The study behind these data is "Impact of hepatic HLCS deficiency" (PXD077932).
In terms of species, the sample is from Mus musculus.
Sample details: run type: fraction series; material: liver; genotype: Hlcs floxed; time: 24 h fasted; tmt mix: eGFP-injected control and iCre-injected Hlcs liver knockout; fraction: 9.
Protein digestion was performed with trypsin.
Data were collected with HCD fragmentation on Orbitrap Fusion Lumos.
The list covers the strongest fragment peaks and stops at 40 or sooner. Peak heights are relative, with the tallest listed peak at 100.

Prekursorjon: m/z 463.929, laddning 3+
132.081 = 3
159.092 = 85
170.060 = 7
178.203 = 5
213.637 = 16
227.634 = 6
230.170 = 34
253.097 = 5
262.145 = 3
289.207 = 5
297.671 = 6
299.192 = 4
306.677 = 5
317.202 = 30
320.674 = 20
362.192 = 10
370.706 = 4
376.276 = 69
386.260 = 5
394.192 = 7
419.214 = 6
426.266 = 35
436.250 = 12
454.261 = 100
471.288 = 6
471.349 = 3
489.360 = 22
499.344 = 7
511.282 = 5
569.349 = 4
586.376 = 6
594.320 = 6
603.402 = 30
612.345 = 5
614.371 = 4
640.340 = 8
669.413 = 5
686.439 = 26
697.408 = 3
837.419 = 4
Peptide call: [+229.1629]-SHWM[+15.9949]NIK[+229.1629]
Reliability: tentative, 50%
Next best: [+229.1629]-SHWM[+15.9949]NLK[+229.1629] - tentative, 50%
Measured neutral mass: 1388.765 Da
Peaks accounted for (top candidate): 376.276 y1, 489.360 y2, 603.402 y3, 317.202 b1, 454.261 b2, 227.634 b2^2, 640.340 b3, 320.674 b3^2, 394.192 b4^2, 471.349 y2-H2O, 586.376 y3-NH3, 686.439 y4-CH4SO, 436.250 b2-H2O, 837.419 b5-CH4SO, 289.207 a1, 426.266 a2, 612.345 a3, 159.092 W immonium, 230.170 intact tag